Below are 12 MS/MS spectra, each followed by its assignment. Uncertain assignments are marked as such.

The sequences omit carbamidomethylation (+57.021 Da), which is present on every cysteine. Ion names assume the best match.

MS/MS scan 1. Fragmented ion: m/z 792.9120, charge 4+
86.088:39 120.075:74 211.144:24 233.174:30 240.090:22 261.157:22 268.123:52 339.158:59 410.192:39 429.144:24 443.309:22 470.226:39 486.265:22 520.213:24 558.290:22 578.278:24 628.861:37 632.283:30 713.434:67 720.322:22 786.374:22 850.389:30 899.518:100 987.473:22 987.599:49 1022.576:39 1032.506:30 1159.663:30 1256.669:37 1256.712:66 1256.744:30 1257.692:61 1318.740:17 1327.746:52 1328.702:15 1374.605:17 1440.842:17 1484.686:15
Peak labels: 1022.58 -> y9, 1327.75 -> y12 +APH, 899.52 -> y16^2, 632.28 -> b6, 850.39 -> b8 +AF
First choice: DATCLAAFLCFTPIFLAPHFQTTTVGIR (toss-up)

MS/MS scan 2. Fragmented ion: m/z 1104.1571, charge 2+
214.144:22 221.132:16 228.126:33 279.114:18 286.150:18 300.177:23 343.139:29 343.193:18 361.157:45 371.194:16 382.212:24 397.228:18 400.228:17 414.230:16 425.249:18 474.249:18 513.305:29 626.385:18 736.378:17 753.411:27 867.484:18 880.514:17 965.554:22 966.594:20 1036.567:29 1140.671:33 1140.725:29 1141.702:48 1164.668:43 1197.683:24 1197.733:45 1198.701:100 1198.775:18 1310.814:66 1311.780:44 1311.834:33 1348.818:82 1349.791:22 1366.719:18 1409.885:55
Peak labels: 1140.67 -> y11, 1197.68 -> y12 +G, 513.31 -> b5, 626.39 -> b6 +I, 1164.67 -> b12
First choice: VQITAIGDVLGPSINGLASLIR (toss-up)

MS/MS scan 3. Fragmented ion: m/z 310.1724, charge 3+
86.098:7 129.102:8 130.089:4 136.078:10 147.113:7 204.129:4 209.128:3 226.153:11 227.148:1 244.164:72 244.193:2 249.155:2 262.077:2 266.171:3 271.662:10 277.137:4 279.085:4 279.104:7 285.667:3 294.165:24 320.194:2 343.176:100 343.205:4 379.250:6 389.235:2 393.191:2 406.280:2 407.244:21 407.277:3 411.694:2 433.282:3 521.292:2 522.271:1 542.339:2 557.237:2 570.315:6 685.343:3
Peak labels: 147.11 -> y1 +K, 244.16 -> y2 +P, 294.17 -> b2 +RH, 407.24 -> b3 +L, 204.13 -> b3^2, 570.32 -> b4 +Y, 285.67 -> b4^2, 685.34 -> b5 +D, 343.18 -> b5^2, 129.10 -> y1-H2O, 226.15 -> y2-H2O, 277.14 -> b2-NH3, 389.24 -> b3-H2O, 266.17 -> a2, 379.25 -> a3, 86.10 -> imm(L/I), 136.08 -> imm(Y)
First choice: RHLYDPK (near certain)
Mass error: +2.9 ppm; Matched intensity: 82%

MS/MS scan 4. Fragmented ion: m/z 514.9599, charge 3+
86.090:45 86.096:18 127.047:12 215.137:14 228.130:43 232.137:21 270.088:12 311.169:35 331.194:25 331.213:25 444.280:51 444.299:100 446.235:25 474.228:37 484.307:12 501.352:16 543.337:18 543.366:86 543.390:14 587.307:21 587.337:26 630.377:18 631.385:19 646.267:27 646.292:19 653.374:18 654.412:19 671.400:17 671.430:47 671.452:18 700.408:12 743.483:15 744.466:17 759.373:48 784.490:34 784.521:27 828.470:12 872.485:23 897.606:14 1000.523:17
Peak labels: 331.21 -> y3 +VGR, 444.30 -> y4 +L, 543.37 -> y5 +V, 671.43 -> y6 +Q, 784.52 -> y7 +L, 897.61 -> y8 +I, 646.29 -> b6, 759.37 -> b7 +I, 1000.52 -> b9 +LQ, 700.41 -> internal PVNYIL, 86.10 -> imm(L/I)
First choice: GDPVNYILQVLVGR (near certain)
Mass error: +0.8 ppm; Matched intensity: 38%; Protein: Fibronectin type III domain-containing protein 3B (FNDC3B, Q53EP0); Location: 1082-1095

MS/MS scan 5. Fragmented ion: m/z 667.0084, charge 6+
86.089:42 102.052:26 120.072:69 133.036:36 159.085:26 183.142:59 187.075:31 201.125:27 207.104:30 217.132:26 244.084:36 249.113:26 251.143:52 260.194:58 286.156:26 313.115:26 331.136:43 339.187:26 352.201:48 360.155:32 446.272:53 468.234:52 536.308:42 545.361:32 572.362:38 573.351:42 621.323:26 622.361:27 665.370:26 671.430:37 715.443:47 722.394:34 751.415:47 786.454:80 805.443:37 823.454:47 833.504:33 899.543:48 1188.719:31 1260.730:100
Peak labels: 260.19 -> y2 +LK, 446.27 -> y3 +W, 715.44 -> y6 +GIV, 352.20 -> b3 +LHT, 665.37 -> b6 +LAE, 722.39 -> b7 +G
First choice: LHTLAEGTFTPLTALSHLQINENPFDCTCGIVWLK (toss-up)

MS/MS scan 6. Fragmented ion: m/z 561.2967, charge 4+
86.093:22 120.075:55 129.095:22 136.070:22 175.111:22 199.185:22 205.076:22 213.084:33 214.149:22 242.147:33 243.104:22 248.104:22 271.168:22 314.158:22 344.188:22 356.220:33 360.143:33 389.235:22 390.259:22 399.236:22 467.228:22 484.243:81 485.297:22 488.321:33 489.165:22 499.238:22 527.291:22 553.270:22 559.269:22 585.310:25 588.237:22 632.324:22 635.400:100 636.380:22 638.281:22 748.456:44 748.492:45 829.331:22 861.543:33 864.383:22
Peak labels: 488.32 -> y4, 635.40 -> y5 +F, 748.46 -> y6 +I, 861.54 -> y7 +L, 242.15 -> b2 +QL, 484.24 -> b4 +NQ, 467.23 -> b4-NH3, 214.15 -> a2, 588.24 -> internal PDFNN, 86.09 -> imm(L/I)
First choice: QLNQFPDFNNYLIFVLTR (very likely)
Mass error: -0.2 ppm; Matched intensity: 35%; Protein: Transportin-2 (TNPO2, O14787); Location: 37-54

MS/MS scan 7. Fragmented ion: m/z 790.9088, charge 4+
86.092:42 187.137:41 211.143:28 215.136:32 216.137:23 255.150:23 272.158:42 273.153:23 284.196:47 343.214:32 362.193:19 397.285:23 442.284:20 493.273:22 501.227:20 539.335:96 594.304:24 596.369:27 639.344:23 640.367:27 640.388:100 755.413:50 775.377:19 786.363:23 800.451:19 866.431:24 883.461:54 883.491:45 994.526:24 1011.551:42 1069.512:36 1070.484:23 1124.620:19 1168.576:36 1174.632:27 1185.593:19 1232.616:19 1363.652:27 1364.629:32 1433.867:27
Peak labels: 343.21 -> y3 +APR, 442.28 -> y4 +V, 539.34 -> y5 +P, 640.37 -> y6 +T, 755.41 -> y7 +D, 883.46 -> y8 +Q, 1011.55 -> y9 +Q, 284.20 -> b3 +LGL, 397.29 -> b4 +L, 255.15 -> y2-NH3, 866.43 -> y8-NH3
First choice: LGLLFFPYLHQDWEVQYQQDTPVAPR (very likely)
Mass error: +7.7 ppm; Matched intensity: 34%; Protein: Protein YIF1B (YIF1B, Q5BJH7); Location: 124-149

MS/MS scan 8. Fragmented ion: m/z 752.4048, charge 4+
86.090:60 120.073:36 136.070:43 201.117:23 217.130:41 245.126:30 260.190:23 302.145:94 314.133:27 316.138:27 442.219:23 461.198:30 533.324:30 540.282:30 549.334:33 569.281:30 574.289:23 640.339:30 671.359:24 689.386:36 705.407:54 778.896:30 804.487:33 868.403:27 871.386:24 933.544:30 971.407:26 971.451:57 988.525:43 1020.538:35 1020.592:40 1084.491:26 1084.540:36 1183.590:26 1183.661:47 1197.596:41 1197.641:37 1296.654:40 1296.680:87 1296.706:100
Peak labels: 533.32 -> y5, 705.41 -> y7 +TA, 804.49 -> y8 +V, 933.54 -> y9 +E, 1020.54 -> y10 +S, 1183.59 -> y11 +Y, 1296.71 -> y12 +L, 971.41 -> b8, 1084.49 -> b9 +L, 1197.60 -> b10 +I, 1296.65 -> b11 +V, 640.34 -> y12-NH3^2, 302.15 -> internal PFG
First choice: VNSEQEHFLIVPFGLLYSEVTASSLVK (very likely)
Mass error: +5.0 ppm; Matched intensity: 37%; Protein: Alpha-adducin (ADD1, P35611); Location: 173-199

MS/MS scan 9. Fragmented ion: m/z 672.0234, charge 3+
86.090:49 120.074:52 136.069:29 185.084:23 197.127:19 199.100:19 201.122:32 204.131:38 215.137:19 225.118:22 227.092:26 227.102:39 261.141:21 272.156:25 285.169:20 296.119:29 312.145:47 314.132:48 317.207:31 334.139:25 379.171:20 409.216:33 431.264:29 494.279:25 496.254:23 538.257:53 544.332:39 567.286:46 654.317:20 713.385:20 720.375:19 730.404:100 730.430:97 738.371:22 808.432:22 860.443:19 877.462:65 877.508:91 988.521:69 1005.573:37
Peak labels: 204.13 -> y2 +GK, 431.26 -> y4 +NL, 730.40 -> y7 +GEL, 877.46 -> y8 +F, 409.22 -> b4, 538.26 -> b5 +E, 738.37 -> b7 +SL, 713.39 -> y7-NH3, 860.44 -> y8-NH3, 988.52 -> y9-NH3, 197.13 -> a2, 334.14 -> internal FGE
First choice: (-17.03)-QLSPESLGTLQFGELNLGK (very likely)
Mass error: +3.2 ppm; Matched intensity: 34%; Protein: Microtubule-associated protein 1A (MAP1A, P78559); Location: 1216-1234

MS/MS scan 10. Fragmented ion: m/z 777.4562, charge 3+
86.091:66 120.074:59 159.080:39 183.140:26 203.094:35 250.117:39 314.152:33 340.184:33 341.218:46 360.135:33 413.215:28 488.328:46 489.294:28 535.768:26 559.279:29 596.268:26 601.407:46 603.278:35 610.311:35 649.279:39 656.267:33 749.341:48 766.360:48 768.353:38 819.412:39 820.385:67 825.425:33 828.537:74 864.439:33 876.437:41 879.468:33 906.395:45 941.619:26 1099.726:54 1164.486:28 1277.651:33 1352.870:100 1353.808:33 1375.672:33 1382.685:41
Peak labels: 488.33 -> y4, 601.41 -> y5 +L, 828.54 -> y7 +NL, 941.62 -> y8 +L, 341.22 -> b3 +VLQ, 879.47 -> b8
First choice: VLQICAGHVPGVSALNLLSLLR (very likely)
Mass error: +7.0 ppm; Matched intensity: 17%; Protein: Centromere protein M (CENPM, Q9NSP4); Location: 149-170

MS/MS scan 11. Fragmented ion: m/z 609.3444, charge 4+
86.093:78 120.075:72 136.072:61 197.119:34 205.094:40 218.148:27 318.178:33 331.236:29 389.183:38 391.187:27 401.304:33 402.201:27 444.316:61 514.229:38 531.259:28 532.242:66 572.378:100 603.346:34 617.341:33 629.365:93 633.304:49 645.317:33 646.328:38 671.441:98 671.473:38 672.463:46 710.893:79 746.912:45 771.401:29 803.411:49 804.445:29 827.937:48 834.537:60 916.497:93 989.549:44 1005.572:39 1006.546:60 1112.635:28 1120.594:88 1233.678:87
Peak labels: 218.15 -> y2 +AK, 331.24 -> y3 +L, 444.32 -> y4 +L, 572.38 -> y5 +Q, 671.44 -> y6 +V, 1005.57 -> y9 +GNY, 205.09 -> b2 +FG, 318.18 -> b3 +L, 1120.59 -> b11, 1233.68 -> b12 +L, 617.34 -> b12^2, 531.26 -> internal PVGNY
First choice: FGLPSPDHVLGLPVGNYVQLLAK (very likely)
Mass error: +2.7 ppm; Matched intensity: 33%; Protein: NADH-cytochrome b5 reductase 2 (CYB5R2, Q6BCY4); Location: 37-59

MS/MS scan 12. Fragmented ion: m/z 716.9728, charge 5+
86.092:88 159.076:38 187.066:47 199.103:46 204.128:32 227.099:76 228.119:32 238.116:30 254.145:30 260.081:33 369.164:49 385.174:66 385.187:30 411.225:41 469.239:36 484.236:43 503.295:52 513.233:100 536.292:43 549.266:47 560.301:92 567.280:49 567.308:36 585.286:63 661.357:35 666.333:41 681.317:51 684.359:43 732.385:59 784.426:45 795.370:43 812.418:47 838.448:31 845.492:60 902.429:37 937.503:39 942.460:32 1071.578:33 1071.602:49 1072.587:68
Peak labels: 503.30 -> y5, 560.30 -> y6 +G, 661.36 -> y7 +T, 732.39 -> y8 +A, 845.49 -> y9 +I, 1071.58 -> y11 +PE, 536.29 -> y11^2, 902.43 -> b9, 159.08 -> a2
First choice: GEETGIDVTLPTGEVTVPGVSGDVSLPEIATGGLEGK (toss-up)

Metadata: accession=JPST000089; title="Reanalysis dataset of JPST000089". The analysed material came from Homo sapiens. Enzyme used for proteolysis: trypsin. Run on TripleTOF 5600.